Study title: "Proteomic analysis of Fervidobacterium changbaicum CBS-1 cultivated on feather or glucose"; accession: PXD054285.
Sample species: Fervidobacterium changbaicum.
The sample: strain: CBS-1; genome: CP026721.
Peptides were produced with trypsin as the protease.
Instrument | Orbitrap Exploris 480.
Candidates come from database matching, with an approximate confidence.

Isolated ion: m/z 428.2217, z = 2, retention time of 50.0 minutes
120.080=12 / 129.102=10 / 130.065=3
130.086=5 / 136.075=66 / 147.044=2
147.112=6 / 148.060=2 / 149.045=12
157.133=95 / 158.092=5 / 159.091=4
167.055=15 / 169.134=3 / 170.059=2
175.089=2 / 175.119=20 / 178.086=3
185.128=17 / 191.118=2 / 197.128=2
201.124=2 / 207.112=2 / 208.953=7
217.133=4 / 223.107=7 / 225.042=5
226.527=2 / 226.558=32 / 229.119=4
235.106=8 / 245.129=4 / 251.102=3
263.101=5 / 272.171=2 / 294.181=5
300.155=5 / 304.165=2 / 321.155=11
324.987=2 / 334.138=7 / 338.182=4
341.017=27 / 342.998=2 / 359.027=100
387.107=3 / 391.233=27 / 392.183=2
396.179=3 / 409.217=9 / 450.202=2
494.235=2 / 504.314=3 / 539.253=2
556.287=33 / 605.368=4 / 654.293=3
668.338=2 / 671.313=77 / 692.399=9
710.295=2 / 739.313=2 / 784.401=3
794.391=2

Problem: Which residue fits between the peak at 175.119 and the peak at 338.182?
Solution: Subtraction gives 163.063, which matches the residue mass of tyrosine (Y) (163.063).

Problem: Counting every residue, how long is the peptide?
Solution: It has 7 residues.

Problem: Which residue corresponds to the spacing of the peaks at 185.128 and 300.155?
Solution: Observed 115.027, residue mass 115.027, matched to aspartate (D).

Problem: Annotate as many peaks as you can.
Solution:
* 175.119 = y1
* 338.182 = y2
* 409.217 = y3
* 556.287 = y4
* 671.313 = y5
* 784.401 = y6
* 185.128 = b2
* 300.155 = b3
* 158.092 = y1-NH3
* 321.155 = y2-NH3
* 654.293 = y5-NH3
* 157.133 = a2
* 201.124 = int ID-CO
* 207.112 = int AY-CO
* 229.119 = int ID
* 235.106 = int AY
* 263.101 = int DF
* 334.138 = int DFA
* 120.080 = imm F
* 136.075 = imm Y

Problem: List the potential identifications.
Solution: AIDFAYR
Est. probability: 0.99
Could also be: none in contention

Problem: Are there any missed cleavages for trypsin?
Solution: None present.

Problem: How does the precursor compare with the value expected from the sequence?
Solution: Against the calculated m/z of 428.2216, the error is +0.2 ppm.

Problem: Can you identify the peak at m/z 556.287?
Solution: The peak at m/z 556.287 belongs to y4, i.e. the last 4 residues (FAYR), charge 1+.